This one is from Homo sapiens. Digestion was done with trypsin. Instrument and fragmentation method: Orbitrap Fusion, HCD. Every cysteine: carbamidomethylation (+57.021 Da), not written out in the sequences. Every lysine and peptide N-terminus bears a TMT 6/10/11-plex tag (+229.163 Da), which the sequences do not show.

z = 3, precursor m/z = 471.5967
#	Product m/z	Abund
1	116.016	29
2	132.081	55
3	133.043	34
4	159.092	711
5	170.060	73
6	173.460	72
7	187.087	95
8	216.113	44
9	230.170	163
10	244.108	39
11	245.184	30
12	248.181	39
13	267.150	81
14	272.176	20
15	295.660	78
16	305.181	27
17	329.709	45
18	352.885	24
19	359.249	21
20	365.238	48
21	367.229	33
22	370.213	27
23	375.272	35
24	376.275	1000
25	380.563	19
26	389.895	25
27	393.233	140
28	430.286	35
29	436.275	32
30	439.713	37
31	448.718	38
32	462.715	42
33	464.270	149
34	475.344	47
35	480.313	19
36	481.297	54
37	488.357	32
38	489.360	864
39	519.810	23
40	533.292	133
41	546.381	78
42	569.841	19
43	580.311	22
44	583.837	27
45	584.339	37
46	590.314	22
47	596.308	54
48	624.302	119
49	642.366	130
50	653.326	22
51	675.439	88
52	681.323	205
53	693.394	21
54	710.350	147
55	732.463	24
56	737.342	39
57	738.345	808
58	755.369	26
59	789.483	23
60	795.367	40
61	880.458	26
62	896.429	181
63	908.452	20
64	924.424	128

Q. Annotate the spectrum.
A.
y1: 376.275
y2: 489.360
y2++: 245.184
y3: 675.439
y4: 732.463
y5: 789.483
b1: 393.233
b2: 464.270
b3: 624.302
b4: 681.323
b5: 738.345
b6: 924.424
y1-NH3: 359.249
y3-NH3++: 329.709
a1: 365.238
a2: 436.275
a3: 596.308
a4: 653.326
a5: 710.350
a6: 896.429
GW-CO internal: 216.113
GW internal: 244.108
immonium C(cam): 133.043
immonium W: 159.092
whole tag: 230.170

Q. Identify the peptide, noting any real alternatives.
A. YACGGWLK
Posterior probability: 98%